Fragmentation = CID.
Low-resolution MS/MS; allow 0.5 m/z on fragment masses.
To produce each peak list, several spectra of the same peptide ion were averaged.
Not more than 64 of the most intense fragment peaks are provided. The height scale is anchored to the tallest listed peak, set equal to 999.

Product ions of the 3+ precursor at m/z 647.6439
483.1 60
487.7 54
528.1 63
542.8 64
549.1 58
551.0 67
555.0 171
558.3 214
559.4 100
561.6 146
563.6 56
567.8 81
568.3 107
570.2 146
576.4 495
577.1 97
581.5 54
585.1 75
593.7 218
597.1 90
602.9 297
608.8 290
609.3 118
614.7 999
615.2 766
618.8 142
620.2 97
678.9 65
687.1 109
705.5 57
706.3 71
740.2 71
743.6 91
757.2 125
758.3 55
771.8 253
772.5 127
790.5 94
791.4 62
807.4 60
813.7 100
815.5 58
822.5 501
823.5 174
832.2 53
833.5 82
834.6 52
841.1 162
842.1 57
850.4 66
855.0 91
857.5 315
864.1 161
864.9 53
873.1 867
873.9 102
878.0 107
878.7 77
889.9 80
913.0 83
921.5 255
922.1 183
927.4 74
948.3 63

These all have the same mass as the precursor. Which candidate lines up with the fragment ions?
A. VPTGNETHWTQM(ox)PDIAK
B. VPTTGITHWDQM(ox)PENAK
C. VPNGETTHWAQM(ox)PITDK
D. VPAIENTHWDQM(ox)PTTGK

Select B (VPTTGITHWDQM(ox)PENAK).

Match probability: 99%
Fragment annotation:
b_10(2+)	555.0
y_5	558.3
y_5+i	559.4
y_9(2+)	567.8
y_16(3+)	614.7
b_11(2+)	618.8
y_11(2+)	687.1
y_12(2+)	743.6
y_13(2+)	771.8
b_8	807.4
y_14(2+)	822.5
y_7	833.5
y_7+i	834.6
y_15(2+)	873.1
y_16(2+)	921.5
y_8	948.3